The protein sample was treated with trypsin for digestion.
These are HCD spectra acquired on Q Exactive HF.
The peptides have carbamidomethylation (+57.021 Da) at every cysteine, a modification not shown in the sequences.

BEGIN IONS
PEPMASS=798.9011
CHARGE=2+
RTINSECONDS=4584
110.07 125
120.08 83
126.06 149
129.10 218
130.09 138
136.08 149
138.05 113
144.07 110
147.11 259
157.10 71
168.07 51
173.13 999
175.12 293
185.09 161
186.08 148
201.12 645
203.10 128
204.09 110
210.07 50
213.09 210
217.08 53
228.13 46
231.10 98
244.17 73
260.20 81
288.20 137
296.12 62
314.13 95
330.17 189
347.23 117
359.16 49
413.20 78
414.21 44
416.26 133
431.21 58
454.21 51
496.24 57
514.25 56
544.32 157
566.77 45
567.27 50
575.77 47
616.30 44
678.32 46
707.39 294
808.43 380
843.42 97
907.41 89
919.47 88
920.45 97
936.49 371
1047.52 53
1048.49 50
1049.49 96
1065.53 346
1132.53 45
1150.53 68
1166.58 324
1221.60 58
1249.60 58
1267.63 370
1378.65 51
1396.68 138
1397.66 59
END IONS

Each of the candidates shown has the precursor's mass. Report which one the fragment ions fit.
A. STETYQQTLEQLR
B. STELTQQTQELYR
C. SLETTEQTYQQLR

Choice C (SLETTEQTYQQLR). Matched b and y ions by option: 3 for A, 4 for B and 14 for C.

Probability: 99%
Labelled peaks: immonium Y at 136.08 | a2 at 173.13 | y1 at 175.12 | internal TT-H2O at 185.09 | b2 at 201.12 | internal TT at 203.10 | internal ET-H2O at 213.09 | internal ET at 231.10 | y2 at 288.20 | b3 at 330.17 | internal TEQ at 359.16 | b4-H2O at 413.20 | y3 at 416.26 | b4 at 431.21 | b5-H2O at 514.25 | y4 at 544.32 | y5 at 707.39 | y6 at 808.43 | y7-NH3 at 919.47 | y7 at 936.49 | y8-H2O at 1047.52 | y8-NH3 at 1048.49 | y8 at 1065.53 | y9 at 1166.58 | y10 at 1267.63 | y11-H2O at 1378.65 | y11 at 1396.68